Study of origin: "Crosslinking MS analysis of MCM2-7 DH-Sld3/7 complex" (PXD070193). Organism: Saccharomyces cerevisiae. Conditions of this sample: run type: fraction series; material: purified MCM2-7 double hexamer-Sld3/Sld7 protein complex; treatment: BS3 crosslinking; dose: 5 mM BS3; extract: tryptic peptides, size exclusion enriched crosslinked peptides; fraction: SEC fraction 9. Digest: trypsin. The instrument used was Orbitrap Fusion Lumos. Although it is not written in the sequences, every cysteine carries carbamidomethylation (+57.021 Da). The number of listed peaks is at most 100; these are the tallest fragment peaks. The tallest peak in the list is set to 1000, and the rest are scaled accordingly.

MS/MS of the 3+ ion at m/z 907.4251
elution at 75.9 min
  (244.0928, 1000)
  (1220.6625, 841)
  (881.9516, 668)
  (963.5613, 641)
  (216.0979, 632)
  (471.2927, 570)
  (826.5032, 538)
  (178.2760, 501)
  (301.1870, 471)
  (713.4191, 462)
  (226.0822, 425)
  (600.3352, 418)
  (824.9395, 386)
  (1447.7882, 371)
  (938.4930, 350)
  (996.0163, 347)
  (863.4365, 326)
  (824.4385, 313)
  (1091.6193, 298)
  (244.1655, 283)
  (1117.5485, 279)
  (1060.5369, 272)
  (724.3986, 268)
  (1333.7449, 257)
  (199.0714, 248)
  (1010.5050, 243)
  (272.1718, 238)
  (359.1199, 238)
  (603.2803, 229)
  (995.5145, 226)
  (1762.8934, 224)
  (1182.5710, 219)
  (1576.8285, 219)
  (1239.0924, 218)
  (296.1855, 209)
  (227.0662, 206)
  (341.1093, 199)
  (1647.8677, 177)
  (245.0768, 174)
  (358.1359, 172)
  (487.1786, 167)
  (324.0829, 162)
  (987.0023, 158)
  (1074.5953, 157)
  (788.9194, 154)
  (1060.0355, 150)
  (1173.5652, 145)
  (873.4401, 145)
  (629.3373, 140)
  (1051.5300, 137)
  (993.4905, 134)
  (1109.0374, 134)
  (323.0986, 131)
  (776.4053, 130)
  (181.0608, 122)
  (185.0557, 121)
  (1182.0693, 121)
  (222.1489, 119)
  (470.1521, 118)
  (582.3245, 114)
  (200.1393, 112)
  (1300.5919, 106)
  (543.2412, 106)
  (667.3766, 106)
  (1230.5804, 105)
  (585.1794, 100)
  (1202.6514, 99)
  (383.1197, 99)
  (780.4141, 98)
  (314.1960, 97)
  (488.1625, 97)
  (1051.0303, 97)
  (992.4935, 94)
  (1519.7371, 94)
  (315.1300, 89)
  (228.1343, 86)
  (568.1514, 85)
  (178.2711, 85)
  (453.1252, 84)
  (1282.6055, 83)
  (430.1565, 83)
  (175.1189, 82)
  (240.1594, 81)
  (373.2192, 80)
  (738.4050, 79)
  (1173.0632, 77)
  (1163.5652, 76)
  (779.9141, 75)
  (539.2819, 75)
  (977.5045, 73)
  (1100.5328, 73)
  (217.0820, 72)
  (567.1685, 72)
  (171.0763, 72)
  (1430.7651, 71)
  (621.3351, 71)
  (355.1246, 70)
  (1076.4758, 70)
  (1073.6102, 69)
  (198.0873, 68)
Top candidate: NENEDENLDAENIEQHLLEK[Acetyl]GPK
Posterior probability: 0.90
Also possible: -
Theoretical neutral mass: 2719.2573 Da; Error: -1.4 ppm; Cleavages seen: 20 of 22; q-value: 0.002; Species: Saccharomyces cerevisiae
Explained peaks:
ion	m/z
int NL-CO	200.1393
a2	216.0979
int ED-CO	217.0820
b2-H2O	226.0822
b2-NH3	227.0662
int NL	228.1343
b2	244.0928
y2	244.1655
int ED	245.0768
y3	301.1870
int AEN	315.1300
b3-NH3	341.1093
b3	358.1359
int NED	359.1199
int DAEN	430.1565
b4-NH3	470.1521
y4	471.2927
b4	487.1786
int ENED	488.1625
y5-H2O	582.3245
b5-NH3	585.1794
y5	600.3352
y11^2	667.3766
y6	713.4191
y12^2	724.3986
y13-H2O^2	779.9141
y13-H2O^2 isotope	780.4141
y13^2	788.9194
y14^2	824.4385
y14^2 isotope	824.9395
y7	826.5032
y15-NH3^2	873.4401
y15^2	881.9516
y16^2	938.4930
y8	963.5613
y17-NH3^2	987.0023
y17^2	995.5145
y17^2 isotope	996.0163
y18-H2O^2	1051.0303
y18-NH3^2	1051.5300
y18^2	1060.0355
y18^2 isotope	1060.5369
y9-H2O	1073.6102
y9-NH3	1074.5953
y9	1091.6193
y19-NH3^2	1109.0374
y19^2	1117.5485
y20-H2O^2	1173.0632
y20-NH3^2	1173.5652
y20^2	1182.0693
y20^2 isotope	1182.5710
y10-H2O	1202.6514
y10	1220.6625
y21-NH3^2	1230.5804
y21^2	1239.0924
y11	1333.7449
y12-NH3	1430.7651
y12	1447.7882
y13	1576.8285
y14	1647.8677
y15	1762.8934